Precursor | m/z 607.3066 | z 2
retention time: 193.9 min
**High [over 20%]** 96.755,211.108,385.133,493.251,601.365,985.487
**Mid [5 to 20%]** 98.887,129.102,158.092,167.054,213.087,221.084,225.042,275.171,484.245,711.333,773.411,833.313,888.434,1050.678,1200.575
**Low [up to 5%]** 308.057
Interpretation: (+42.01)-SVPDGDPTKGAK (0.90)
Calculated monoisotopic mass: 1212.5986 Da | Precursor error: +0.0 ppm | Intensity explained: 76% | Bond coverage: 5 of 11 | From protein: Cytochrome c domain-containing protein (TRIADDRAFT_37186, B3RNR9) | Protein positions: 2-13
Fragment assignments: y1-H2O (129.102); b2-H2O (211.108); PD internal (213.087); y3 (275.171); PDGD internal (385.133); y10-H2O^2 (484.245); y10^2 (493.251); y6 (601.365); y8 (773.411); y9 (888.434); y10 (985.487)

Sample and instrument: In terms of species, the sample is from Trichoplax sp. H2. The sample: material: whole animals. Proteins were cut into peptides with trypsin. Instrument used: Q Exactive. Fragmentation used: HCD.